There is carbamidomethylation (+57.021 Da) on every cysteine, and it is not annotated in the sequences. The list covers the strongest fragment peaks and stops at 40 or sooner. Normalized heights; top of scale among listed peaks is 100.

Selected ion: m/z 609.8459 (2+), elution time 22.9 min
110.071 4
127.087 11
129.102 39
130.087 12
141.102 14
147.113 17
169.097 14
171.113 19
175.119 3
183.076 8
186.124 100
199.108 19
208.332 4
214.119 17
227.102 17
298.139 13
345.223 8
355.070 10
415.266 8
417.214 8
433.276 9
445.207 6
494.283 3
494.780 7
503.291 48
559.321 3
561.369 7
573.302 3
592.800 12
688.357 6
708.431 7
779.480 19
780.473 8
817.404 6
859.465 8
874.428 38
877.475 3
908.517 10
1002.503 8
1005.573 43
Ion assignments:
* 186.124 = a2+
* 503.291 = y9++
* 1005.573 = y9+
* 129.102 = y1-H2O+
* 199.108 = internal PE-CO
* 779.480 = y7+
* 147.113 = y1+
* 227.102 = internal PE
* 214.119 = b2+
* 298.139 = internal PEA
* 130.087 = y1-NH3+
* 908.517 = y8+
* 433.276 = y4+
* 415.266 = y4-H2O+
* 561.369 = y5+
* 494.780 = y9-NH3++
* 445.207 = internal PEAF
* 494.283 = y9-H2O++
* 573.302 = internal PEAFK
Interpretation: NVPEAFKGTKK
Conf.: 0.99
Modified residues: none; Molecular formula: C55H91N15O16; Calculated mass: 1217.6768 Da; Bond coverage: 6 of 10; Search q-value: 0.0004; Organism: Homo sapiens

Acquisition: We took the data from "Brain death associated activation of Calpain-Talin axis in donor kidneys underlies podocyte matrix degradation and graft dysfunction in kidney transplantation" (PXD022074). Organism(s): Homo sapiens. Recorded for this sample: run type: fraction series; material: kidney cortex biopsy, pooled; fraction: gel slice 16. The protein sample was treated with trypsin for digestion. Run on Q Exactive HF.